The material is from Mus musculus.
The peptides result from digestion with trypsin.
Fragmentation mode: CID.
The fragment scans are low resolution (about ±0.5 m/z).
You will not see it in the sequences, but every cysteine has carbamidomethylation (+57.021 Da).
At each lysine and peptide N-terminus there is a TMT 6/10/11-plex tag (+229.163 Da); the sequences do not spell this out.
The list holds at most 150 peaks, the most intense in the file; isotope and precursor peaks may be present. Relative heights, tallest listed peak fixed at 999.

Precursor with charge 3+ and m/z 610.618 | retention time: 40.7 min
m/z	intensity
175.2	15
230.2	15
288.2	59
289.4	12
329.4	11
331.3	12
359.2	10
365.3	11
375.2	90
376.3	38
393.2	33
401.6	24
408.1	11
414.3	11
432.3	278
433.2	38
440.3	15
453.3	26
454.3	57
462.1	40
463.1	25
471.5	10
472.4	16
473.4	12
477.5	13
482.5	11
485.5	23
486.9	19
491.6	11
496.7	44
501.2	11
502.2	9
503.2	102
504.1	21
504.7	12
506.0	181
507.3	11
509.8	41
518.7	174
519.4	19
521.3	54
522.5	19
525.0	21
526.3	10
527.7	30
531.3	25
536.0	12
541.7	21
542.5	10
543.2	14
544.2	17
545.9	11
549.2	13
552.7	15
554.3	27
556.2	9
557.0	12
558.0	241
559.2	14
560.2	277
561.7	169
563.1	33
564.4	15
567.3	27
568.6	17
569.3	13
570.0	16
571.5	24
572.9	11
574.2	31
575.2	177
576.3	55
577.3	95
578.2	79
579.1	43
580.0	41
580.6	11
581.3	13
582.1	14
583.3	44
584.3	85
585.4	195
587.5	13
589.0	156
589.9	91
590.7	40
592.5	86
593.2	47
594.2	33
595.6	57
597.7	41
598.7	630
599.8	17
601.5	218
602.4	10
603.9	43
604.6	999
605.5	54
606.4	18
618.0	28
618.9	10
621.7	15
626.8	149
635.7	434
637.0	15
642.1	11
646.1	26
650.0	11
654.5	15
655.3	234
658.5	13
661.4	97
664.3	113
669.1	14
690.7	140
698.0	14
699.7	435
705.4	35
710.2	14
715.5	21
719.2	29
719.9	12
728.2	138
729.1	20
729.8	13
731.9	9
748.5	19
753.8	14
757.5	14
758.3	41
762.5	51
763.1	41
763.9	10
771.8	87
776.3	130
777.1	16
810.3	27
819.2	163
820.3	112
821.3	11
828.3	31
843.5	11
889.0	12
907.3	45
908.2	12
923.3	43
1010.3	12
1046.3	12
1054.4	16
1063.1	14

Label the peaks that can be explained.
y2	288.2
y3	375.2
y4	432.3
y4 isotope	433.2
y9++	462.1
y5	503.2
y5 isotope	504.1
y10++	506.0
b8-H2O++	518.7
b8++	527.7
b3	531.3
y6	560.2
b9++	585.4
precursor-H2O+++	604.6
b10-H2O++	626.8
b10++	635.7
b11-H2O++	655.3
y7	661.4
b11++	664.3
b12-H2O++	690.7
b12++	699.7
b5	705.4
b13++	728.2
y8-H2O	758.3
b14++	771.8
y8	776.3
y8 isotope	777.1
b15-H2O++	819.2
b15++	828.3
b7	907.3
b7 isotope	908.2
y9	923.3

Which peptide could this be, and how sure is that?
- VSDSSDSM(+15.99)DTGAGSIR (high, 99%)